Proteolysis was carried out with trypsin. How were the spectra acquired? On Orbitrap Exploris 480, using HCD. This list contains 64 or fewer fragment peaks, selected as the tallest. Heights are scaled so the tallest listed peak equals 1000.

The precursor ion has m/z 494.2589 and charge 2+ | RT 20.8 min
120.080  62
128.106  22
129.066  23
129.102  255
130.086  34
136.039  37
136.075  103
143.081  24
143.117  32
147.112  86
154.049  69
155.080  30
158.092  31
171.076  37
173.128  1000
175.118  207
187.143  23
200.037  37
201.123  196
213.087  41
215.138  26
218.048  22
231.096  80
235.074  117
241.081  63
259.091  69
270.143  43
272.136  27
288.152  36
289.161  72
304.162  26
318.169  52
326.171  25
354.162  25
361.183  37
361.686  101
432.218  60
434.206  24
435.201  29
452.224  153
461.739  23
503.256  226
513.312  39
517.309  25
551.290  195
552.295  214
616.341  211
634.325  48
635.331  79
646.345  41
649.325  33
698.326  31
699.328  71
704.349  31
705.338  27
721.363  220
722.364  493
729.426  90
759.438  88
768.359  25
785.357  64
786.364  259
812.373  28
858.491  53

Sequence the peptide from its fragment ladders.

Since the precursor at m/z 494.2589 has charge 2+, its neutral mass is 986.503 Da.

y ions read from the C-terminal end; the starting point is water plus a proton (19.018):
y1 175.118: +156.100 = R
y2 304.162: +129.044 = E
y3 432.218: +128.056 = Q
y4 503.256: +71.038 = A
y5 616.341: +113.085 = L/I
y6 729.426: +113.085 = L/I
Subtracting the last y ion from MH+: 258.08 = maybe E + E

That gives (258.08 Da)LLAQER; these steps do not settle the rest. Mass does not tell L from I, so L stands for either.

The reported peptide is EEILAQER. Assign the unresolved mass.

Gap 258.08 -> EE (258.085)
Calculated mass 986.503 Da; observed 986.503 Da.

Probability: 99%
What each peak is: 158.092 y1-NH3 | 175.118 y1 | 231.096 a2 | 241.081 b2-H2O | 259.091 b2 | 304.162 y2 | 354.162 b3-H2O | 432.218 y3 | 503.256 y4 | 616.341 y5 | 729.426 y6
Looks chimeric with: SLSM(+15.99)VYNR [z=2] - 201.123 b2 | 289.161 y2 | 452.224 y3 | 551.290 y4 | 698.326 y5 | 785.357 y6